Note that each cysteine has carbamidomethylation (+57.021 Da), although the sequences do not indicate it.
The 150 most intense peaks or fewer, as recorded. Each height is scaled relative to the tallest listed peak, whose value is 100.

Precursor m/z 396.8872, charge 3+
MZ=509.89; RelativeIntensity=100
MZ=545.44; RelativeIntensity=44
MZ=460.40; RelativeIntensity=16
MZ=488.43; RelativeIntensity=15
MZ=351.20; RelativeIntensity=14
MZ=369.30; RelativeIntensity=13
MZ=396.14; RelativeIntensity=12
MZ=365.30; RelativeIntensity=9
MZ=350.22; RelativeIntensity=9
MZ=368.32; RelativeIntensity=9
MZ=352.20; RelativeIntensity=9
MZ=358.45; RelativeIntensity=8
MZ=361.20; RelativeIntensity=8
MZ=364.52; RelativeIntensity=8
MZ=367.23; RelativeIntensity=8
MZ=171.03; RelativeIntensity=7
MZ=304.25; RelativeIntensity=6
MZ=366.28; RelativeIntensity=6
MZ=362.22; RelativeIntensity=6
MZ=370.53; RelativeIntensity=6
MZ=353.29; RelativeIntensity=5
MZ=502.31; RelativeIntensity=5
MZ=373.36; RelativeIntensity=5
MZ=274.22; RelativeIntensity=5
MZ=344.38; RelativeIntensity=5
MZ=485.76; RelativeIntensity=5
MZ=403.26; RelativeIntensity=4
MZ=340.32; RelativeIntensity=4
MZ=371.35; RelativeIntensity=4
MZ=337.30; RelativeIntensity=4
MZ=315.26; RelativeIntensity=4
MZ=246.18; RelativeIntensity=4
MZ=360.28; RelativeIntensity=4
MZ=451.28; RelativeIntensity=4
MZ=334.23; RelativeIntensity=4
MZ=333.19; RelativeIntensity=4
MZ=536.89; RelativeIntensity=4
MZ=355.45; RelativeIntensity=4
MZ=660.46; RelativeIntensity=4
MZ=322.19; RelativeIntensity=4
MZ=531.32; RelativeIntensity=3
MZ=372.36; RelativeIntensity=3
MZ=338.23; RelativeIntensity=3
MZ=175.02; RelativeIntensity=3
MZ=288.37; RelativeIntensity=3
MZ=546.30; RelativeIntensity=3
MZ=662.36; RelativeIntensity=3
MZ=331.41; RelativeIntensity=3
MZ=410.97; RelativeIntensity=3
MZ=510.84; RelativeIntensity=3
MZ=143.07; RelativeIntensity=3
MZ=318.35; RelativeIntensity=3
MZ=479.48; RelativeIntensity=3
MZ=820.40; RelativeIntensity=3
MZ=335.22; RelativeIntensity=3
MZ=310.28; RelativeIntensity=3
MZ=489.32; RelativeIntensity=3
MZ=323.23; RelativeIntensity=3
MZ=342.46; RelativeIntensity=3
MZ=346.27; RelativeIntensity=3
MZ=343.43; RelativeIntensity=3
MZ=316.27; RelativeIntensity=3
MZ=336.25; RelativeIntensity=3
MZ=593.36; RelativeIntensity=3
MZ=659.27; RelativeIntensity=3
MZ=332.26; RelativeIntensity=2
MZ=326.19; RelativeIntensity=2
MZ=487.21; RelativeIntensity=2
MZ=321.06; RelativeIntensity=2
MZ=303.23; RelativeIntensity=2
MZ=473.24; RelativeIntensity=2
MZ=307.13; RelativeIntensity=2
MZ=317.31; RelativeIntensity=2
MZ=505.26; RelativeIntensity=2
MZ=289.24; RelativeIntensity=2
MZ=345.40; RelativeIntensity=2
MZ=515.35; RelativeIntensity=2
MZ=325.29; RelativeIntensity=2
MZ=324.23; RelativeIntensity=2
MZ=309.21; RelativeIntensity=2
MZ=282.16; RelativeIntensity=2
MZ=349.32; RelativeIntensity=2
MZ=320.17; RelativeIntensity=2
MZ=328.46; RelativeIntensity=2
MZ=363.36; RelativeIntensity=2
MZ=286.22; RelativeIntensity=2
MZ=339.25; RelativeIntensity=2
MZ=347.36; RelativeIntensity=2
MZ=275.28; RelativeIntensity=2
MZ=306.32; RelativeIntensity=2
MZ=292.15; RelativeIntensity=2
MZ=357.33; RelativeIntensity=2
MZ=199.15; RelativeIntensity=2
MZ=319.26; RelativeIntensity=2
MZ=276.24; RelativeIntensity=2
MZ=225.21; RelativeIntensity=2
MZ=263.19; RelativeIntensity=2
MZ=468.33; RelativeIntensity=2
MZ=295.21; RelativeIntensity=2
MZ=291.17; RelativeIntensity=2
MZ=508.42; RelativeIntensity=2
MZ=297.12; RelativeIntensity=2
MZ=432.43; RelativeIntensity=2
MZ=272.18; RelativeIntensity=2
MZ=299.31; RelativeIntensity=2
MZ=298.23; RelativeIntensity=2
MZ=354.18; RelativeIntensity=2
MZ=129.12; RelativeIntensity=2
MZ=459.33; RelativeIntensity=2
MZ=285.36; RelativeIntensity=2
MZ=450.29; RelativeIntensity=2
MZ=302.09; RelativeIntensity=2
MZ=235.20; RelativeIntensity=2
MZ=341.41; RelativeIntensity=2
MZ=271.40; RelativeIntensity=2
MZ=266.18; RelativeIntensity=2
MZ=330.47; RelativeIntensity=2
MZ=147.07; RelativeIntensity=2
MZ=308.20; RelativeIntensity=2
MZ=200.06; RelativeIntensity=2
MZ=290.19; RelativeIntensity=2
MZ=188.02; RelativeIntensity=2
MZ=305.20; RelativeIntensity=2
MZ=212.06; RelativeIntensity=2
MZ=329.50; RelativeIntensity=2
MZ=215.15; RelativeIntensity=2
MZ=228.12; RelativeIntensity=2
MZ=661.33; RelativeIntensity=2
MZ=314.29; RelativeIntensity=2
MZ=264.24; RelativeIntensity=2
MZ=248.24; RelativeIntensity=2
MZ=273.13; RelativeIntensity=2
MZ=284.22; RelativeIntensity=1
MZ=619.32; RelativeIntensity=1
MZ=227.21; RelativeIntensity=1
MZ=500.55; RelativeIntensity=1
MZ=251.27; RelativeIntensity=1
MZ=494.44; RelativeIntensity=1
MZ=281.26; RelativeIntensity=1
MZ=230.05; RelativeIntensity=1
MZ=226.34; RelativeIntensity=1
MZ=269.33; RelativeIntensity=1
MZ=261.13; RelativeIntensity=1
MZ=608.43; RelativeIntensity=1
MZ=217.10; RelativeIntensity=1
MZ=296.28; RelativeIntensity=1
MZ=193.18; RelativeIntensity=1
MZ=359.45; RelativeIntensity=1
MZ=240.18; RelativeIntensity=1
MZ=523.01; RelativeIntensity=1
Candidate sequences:
  VAVVDEAETKK (99%)
Modifications: none; Chemical formula: C51H89N13O19; Precursor error: +0.0 ppm; Protein's organism: Trypanosoma cruzi; Precursor neutral mass: 1187.640 Da
Labelled peaks:
- y9++, 509.89
- y10++, 545.44
- y8++, 460.40
- b4-H2O, 351.20
- b4, 369.30
- b2, 171.03
- y7, 820.40
- y4, 505.26

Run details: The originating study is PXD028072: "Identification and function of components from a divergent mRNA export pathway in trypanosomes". Sample species: Trypanosoma cruzi Dm28c. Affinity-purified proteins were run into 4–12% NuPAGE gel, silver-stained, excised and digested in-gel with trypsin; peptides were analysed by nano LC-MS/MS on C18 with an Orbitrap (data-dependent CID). Sample conditions: strain: Dm28c; genotype: wild type. Proteins were subjected to digestion with trypsin. Which instrument? LTQ Orbitrap XL ETD. Fragment masses are of low resolution, good to about 0.5 m/z.